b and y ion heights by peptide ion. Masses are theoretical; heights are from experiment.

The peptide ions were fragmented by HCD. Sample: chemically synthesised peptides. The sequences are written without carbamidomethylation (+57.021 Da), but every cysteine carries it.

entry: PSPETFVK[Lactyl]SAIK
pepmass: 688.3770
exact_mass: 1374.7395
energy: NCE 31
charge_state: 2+
mzs: [1278.694, 1229.641, 1191.662, 1094.609, 965.567, 958.488, 864.519, 758.372, 717.451, 659.304, 618.382, 596.335, 547.808, 523.264, 418.266, 282.145, 260.197, 185.092, 147.113]
intensities: [28, 20, 282, 239, 207, 99, 108, 151, 16, 18, 135, 151, 37, 56, 82, 364, 68, 831, 999]
annotation: ["y11", "b11", "y10", "y9", "y8", "b8", "y7", "b7", "y6", "b6", "y5", "y10^2", "y9^2", "b9^2", "y4", "b3", "y2", "b2", "y1"]

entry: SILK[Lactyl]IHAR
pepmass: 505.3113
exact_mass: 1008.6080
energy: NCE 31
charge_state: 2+
mzs: [922.583, 809.499, 764.466, 696.415, 627.408, 514.324, 496.299, 461.795, 405.253, 383.215, 348.711, 314.207, 246.156, 201.123, 175.119]
intensities: [5, 999, 5, 754, 12, 135, 943, 51, 481, 491, 243, 265, 258, 783, 511]
annotation: ["y7", "y6", "b6", "y5", "b5", "b4", "y4", "y7^2", "y6^2", "y3", "y5^2", "b3", "y2", "b2", "y1"]

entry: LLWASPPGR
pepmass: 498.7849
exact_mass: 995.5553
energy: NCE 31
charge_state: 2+
mzs: [883.478, 770.394, 584.315, 571.324, 513.278, 484.292, 442.243, 426.246, 413.255, 385.701, 329.193, 257.143, 232.140, 227.175, 213.627, 175.119]
intensities: [34, 999, 821, 22, 941, 86, 9, 641, 113, 55, 87, 27, 15, 307, 47, 38]
annotation: ["y8", "y7", "y6", "b5", "y5", "b4", "y8^2", "y4", "b3", "y7^2", "y3", "y5^2", "y2", "b2", "y4^2", "y1"]

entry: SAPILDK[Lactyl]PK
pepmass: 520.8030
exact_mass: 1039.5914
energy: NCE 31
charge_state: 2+
mzs: [882.529, 785.477, 672.393, 559.309, 482.297, 477.287, 444.282, 441.768, 399.224, 393.242, 369.213, 336.700, 256.129, 244.166, 159.076, 147.113]
intensities: [214, 338, 950, 242, 4, 8, 145, 999, 3, 11, 19, 2, 71, 193, 170, 25]
annotation: ["y7", "y6", "y5", "y4", "b5", "y8^2", "y3", "y7^2", "b7^2", "y6^2", "b4", "y5^2", "b3", "y2", "b2", "y1"]